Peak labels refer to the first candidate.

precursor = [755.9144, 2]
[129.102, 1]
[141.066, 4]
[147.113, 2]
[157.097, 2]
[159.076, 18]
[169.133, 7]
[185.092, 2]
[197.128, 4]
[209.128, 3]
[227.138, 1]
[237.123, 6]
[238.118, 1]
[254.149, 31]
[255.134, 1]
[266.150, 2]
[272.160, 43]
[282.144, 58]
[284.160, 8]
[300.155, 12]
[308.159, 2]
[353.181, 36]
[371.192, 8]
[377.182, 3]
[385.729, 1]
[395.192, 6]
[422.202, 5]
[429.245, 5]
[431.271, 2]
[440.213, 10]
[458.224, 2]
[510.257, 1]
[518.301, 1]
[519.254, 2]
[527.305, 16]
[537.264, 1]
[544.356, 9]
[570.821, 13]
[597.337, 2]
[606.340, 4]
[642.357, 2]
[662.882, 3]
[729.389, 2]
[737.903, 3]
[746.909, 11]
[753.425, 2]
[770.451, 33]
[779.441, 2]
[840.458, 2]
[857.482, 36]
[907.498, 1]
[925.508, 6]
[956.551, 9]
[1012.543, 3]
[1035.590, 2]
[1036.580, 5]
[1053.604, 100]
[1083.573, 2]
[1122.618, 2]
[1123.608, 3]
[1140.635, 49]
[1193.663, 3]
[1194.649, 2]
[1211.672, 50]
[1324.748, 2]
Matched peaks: y1 +K = 147.11, y3 +RQ = 431.27, y4 +L = 544.36, y6 +PE = 770.45, y6++ = 385.73, y7 +S = 857.48, y7++ = 429.25, y8 +V = 956.55, y9 +P = 1053.60, y9++ = 527.31, y10 +S = 1140.64, y10++ = 570.82, y11 +A = 1211.67, y11++ = 606.34, y12 +L = 1324.75, y12++ = 662.88, b2 +E(+57.02)L = 300.16, b3 +A = 371.19, b4 +S = 458.22, y1-H2O = 129.10, y6-NH3 = 753.43, y7-NH3 = 840.46, y9-H2O = 1035.59, y9-NH3 = 1036.58, y9-H2O++ = 518.30, y10-H2O = 1122.62, y10-NH3 = 1123.61, y11-H2O = 1193.66, y11-NH3 = 1194.65, y11-H2O++ = 597.34, b2-H2O = 282.14, b3-H2O = 353.18, b4-H2O = 440.21, b5-H2O = 537.26, a1 = 159.08, a2 = 272.16, p-H2O++ = 746.91, int. SP-CO = 157.10, int. PV-CO = 169.13, int. SP = 185.09, int. PV = 197.13, int. SPV-H2O = 266.15, int. SPV = 284.16, int. PVSPE = 510.26
Possible sequences: {"E(+57.02)LASPVSPELRQK": 0.70, "(+57.02)-ELASPVSPELRQK": 0.20}

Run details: The digestion used trypsin. Instrument = Orbitrap Exploris 480; fragmentation = HCD.